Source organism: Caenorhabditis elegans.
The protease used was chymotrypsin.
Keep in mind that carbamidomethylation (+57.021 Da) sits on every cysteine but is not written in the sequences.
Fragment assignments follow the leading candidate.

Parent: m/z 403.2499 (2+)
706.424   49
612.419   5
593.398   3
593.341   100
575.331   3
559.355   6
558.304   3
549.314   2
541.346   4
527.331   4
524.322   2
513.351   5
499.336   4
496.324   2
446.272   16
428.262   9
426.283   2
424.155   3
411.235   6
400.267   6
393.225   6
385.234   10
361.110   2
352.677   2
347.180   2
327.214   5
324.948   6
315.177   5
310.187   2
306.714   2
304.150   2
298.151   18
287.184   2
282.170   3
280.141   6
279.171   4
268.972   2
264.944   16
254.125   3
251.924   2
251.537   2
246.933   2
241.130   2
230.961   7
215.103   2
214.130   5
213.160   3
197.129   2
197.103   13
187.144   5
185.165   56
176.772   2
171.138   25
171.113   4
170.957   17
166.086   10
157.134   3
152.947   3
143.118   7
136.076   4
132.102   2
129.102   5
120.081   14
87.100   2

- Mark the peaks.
  y1 +F 166.09 | y2 +L 279.17 | y5 +GRT 593.34 | y6 +I 706.42 | b2 +VI 213.16 | b4 +GR 426.28 | b5 +T 527.33 | y5-H2O 575.33 | a2 185.17 | a5 499.34 | internal IG-CO 143.12 | internal IG 171.11 | internal GR 214.13 | internal GRT 315.18 | internal IGR 327.21 | internal IGRT 428.26 | immonium F 120.08

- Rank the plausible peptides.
  VIGRTLF
Certainty: 90%
Not ruled out: VLTGRLF (confidence 5%)
The fragments do not clearly separate these candidates.

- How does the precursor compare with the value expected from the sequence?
  A theoretical m/z of 403.2502 puts the error at -0.7 ppm.

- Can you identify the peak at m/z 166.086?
  The identity of the m/z 166.086 peak is y1: the last residue (F), charge 1+.

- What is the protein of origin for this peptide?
  medium-chain acyl-CoA dehydrogenase (acdh-8, Q21243), residues 394 to 400.